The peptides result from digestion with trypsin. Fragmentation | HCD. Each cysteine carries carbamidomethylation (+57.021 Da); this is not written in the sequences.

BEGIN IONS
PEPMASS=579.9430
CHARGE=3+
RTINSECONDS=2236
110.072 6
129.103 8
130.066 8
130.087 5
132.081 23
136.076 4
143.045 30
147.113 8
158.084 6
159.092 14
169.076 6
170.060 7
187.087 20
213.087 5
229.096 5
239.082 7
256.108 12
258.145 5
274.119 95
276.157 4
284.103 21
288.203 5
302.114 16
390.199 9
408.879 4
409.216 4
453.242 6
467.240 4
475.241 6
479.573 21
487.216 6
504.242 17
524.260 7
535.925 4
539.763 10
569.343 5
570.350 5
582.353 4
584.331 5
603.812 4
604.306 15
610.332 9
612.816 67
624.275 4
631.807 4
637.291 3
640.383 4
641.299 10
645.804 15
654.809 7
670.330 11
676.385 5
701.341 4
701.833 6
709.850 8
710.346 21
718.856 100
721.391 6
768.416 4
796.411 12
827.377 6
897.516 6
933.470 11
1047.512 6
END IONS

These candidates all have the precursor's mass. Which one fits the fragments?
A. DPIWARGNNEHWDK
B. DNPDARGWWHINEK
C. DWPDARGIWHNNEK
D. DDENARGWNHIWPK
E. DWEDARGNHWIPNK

C fits best.

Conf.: near certain
Ions assigned: immonium H 110.072; y1-18 129.103; y1-17 130.087; y1 147.113; immonium W 159.092; y3-17^2+ 187.087; internal PD 213.087; internal NN 229.096; y2-18 258.145; a2 274.119; y2 276.157; b2-18 284.103; b2 302.114; y3 390.199; y12^3+ 479.573; y4-17 487.216; y4 504.242; y10-18^2+ 603.812; y10-17^2+ 604.306; internal PDARGI 610.332; y10^2+ 612.816; y5-17 624.275; y5 641.299; y11^2+ 670.330; y12-18^2+ 709.850; y12-17^2+ 710.346; y12^2+ 718.856; y6 827.377